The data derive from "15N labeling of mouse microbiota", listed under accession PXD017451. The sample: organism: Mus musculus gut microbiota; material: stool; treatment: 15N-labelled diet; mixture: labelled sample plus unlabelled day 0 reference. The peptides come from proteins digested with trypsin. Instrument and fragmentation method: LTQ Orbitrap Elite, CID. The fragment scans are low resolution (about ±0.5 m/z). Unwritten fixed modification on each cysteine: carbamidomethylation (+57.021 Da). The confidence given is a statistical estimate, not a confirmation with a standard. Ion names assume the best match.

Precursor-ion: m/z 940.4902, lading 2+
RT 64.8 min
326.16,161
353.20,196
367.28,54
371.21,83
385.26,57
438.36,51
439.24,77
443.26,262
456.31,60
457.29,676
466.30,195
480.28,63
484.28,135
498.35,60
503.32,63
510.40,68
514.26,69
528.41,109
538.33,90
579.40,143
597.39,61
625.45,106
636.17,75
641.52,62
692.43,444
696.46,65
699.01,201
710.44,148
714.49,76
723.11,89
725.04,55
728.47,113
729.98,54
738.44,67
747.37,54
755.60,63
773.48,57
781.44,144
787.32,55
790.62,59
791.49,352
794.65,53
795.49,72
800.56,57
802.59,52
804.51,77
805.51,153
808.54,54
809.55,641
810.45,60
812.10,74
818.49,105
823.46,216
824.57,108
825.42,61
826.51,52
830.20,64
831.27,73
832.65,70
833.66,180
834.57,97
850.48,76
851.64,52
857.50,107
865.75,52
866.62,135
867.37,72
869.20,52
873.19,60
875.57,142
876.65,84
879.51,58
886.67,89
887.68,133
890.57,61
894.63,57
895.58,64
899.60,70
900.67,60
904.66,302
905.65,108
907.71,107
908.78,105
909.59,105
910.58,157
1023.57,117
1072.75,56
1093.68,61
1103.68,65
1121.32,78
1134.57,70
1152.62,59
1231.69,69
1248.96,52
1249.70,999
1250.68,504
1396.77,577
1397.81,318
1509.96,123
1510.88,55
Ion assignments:
781.44: y6
910.58: y7
1023.57: y8
1152.62: y9
1249.70: y10
625.45: y10(2+)
1396.77: y11
699.01: y11(2+)
1509.96: y12
755.60: y12(2+)
812.10: y13(2+)
371.21: b3
484.28: b4
728.47: b6
857.50: b7
1134.57: y9-H2O
1231.69: y10-H2O
353.20: b3-H2O
466.30: b4-H2O
710.44: b6-H2O
456.31: a4
1250.68: y10+i
1397.81: y11+i
1510.88: y12+i
Shortlist:
1) EQLIFPEIEYDKIDK | 0.70
2) EQIIFPEIEYDKIDK | 0.30